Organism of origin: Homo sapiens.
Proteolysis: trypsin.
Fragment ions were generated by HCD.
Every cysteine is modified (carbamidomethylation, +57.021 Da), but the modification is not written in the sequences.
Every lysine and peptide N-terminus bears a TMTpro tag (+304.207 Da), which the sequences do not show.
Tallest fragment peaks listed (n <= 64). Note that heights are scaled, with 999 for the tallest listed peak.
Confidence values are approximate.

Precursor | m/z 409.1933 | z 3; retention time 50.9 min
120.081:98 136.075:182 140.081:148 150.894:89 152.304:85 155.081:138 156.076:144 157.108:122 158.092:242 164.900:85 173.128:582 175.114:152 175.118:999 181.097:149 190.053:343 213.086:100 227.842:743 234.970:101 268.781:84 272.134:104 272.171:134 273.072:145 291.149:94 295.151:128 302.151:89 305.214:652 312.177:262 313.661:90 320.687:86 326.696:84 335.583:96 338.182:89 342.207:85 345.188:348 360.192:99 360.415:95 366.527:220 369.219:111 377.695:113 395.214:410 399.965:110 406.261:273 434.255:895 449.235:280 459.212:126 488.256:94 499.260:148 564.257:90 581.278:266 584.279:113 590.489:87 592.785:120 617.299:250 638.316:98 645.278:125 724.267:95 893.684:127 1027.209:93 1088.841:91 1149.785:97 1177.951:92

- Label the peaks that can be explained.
  175.118 y1, 312.177 y2, 459.212 y3, 645.278 y5, 434.255 b1, 638.316 b3, 157.108 y1-H2O, 158.092 y1-NH3, 295.151 y2-NH3, 395.214 y3-CH4SO, 581.278 y5-CH4SO, 406.261 a1, 305.214 intact tag

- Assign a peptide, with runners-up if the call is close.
  1. EM[+15.9949]GEM[+15.9949]HR | secure, 99%